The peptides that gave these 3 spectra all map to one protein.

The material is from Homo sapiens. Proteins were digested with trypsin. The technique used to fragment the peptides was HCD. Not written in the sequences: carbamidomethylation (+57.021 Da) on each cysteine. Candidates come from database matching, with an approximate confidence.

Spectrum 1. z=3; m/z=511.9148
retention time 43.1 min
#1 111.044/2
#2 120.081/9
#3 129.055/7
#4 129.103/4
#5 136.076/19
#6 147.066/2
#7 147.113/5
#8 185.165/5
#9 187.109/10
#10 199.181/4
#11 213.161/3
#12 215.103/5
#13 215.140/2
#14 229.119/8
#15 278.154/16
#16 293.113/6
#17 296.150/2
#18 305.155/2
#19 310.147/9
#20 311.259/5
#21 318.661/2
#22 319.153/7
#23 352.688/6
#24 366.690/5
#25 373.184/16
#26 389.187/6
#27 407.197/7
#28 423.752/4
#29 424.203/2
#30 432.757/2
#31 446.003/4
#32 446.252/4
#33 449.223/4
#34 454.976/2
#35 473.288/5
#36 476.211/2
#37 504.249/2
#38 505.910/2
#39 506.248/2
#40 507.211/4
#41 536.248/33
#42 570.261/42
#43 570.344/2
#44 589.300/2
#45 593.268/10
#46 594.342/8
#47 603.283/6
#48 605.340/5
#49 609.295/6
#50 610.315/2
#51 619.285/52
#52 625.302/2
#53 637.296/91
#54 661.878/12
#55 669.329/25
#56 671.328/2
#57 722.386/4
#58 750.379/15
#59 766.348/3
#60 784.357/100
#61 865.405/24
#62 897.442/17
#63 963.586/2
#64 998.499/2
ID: RTN[Deamidated]YTIDVYEMK
Estimated confidence: 0.99
Assignments:
147.113: y1+
278.154: y2+
407.197: y3+
570.261: y4+
669.329: y5+
784.357: y6+
897.442: y7+
449.223: y7++
373.184: b3+
536.248: b4+
637.296: b5+
319.153: b5++
750.379: b6+
865.405: b7+
129.103: y1-H2O+
389.187: y3-H2O+
766.348: y6-H2O+
619.285: b5-H2O+
310.147: b5-H2O++
366.690: b6-H2O++
424.203: b7-H2O++
722.386: a6+
505.910: p-H2O+++
187.109: int. DV-CO
215.103: int. DV
215.140: int. TI
229.119: int. ID
293.113: int. YE
507.211: int. DVYE
136.076: imm Y
506.248: p-H2O+++ M+1

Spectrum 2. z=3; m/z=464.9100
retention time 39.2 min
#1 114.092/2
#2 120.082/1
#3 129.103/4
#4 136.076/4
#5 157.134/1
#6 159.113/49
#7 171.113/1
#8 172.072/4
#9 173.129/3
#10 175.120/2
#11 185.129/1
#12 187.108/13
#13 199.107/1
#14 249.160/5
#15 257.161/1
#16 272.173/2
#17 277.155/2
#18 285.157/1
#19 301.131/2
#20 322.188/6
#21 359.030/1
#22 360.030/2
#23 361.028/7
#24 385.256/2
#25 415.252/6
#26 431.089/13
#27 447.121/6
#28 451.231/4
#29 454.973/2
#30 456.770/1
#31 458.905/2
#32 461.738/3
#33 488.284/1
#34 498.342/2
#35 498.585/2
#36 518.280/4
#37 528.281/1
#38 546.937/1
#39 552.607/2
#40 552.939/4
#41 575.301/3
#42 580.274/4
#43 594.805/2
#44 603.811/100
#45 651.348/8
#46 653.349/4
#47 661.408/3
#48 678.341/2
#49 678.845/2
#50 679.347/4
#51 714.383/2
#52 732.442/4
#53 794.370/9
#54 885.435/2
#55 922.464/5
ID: SVGNIKDVQ[Deamidated]EFR
Estimated confidence: 0.99
Assignments:
175.120: y1+
322.188: y2+
451.231: y3+
580.274: y4+
679.347: y5+
794.370: y6+
922.464: y7+
461.738: y7++
518.280: y8++
575.301: y9++
603.811: y10++
653.349: y11++
187.108: b2+
714.383: b7+
594.805: y10-H2O++
159.113: a2+
458.905: p-H2O+++
172.072: int. GN
285.157: int. GNI
120.082: imm F

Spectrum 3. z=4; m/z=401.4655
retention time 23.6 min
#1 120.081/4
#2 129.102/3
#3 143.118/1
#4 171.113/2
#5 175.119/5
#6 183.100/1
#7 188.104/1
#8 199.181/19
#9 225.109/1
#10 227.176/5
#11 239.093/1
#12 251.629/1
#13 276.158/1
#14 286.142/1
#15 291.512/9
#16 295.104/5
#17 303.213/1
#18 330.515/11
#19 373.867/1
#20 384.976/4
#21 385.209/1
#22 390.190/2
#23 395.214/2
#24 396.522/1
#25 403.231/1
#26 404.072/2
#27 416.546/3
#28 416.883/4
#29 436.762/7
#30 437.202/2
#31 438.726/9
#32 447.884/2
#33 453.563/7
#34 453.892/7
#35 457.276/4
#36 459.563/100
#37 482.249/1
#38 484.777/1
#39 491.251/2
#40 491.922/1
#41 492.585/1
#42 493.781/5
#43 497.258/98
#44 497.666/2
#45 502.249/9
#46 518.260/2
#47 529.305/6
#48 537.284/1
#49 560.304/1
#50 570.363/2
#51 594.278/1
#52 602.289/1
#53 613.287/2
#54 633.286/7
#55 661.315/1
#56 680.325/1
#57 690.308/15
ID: IIEEMDRRQEKR
Estimated confidence: 0.95
Assignments:
175.119: y1+
303.213: y2+
436.762: y6++
291.512: y6+++
416.546: y9+++
459.563: y10+++
497.258: y11+++
227.176: b2+
680.325: y10-NH3++
199.181: a2+
416.883: y9+++ M+1

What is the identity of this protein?
Glutamate receptor 3 (GRIA3, P42263).

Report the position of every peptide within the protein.
SVGNIKDVQEFR (192-203), IIEEMDRRQEKR (205-216), RTNYTIDVYEMK (378-389).

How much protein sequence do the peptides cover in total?
The covered part amounts to 36 of 894 residues (4%).